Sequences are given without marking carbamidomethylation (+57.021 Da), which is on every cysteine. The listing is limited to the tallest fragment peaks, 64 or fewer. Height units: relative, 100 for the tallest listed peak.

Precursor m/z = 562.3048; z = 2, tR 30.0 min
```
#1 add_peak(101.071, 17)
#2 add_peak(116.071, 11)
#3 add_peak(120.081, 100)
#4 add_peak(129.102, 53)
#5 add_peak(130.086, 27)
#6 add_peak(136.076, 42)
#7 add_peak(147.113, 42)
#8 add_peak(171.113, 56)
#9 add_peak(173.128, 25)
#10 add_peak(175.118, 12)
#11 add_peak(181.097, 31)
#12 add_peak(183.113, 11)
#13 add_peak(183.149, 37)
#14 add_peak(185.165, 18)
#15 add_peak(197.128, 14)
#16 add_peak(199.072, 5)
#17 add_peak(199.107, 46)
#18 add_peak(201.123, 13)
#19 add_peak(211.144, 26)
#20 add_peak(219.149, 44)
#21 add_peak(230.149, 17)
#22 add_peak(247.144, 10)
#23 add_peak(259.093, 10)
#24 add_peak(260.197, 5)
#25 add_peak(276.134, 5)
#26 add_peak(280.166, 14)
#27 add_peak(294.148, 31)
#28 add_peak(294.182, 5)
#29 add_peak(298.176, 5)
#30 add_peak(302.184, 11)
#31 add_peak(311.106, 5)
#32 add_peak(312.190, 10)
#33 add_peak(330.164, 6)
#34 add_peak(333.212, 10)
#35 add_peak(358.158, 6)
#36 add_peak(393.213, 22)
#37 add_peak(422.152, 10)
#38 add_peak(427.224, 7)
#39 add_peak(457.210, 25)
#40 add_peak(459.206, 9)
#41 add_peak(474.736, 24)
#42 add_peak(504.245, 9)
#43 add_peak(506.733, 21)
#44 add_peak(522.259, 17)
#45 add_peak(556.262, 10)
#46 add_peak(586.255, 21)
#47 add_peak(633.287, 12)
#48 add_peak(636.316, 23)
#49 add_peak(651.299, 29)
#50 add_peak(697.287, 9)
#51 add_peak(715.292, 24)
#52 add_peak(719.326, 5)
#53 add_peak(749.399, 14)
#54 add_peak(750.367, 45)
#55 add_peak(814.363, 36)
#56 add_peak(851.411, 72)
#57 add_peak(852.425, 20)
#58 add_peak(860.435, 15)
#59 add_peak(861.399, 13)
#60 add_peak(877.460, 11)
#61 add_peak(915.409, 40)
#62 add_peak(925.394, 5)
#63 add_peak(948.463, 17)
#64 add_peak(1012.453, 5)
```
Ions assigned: 147.113 = y1+, 333.212 = y3+, 636.316 = y6+, 749.399 = y7+, 877.460 = y8+, 247.144 = b2+, 129.102 = y1-H2O+, 130.086 = y1-NH3+, 860.435 = y8-NH3+, 861.399 = b8-NH3+, 219.149 = a2+, 101.071 = Q immonium, 120.081 = F immonium
Plausible peptides:
1. FVQISSESVK - 0.99
Modified residues: none
Molecular formula: C50H82N12O17
Calculated monoisotopic mass: 1122.5921 Da
Cleavages seen: 5 of 9
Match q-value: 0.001
From protein: Heat shock protein 90 (PTTT1_LOCUS36965, A0A8J9SS28)
Organism: Phaeodactylum tricornutum
Measured neutral mass: 1122.595 Da
Likely interfering peptide: LPTVEEYM[+15.9949]K [z=2] - 211.144 = b2+, 294.148 = y2+, 312.190 = b3+, 457.210 = y3+, 586.255 = y4+, 715.292 = y5+, 814.363 = y6+, 915.409 = y7+

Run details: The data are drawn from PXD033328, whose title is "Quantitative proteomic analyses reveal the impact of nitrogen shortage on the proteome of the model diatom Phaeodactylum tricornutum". The biological source of the sample is Phaeodactylum tricornutum. The sample: strain: Pt1 CCMP2561; material: cells; time: 7 days. Proteins were subjected to digestion with trypsin. Instrument: Q Exactive HF, HCD.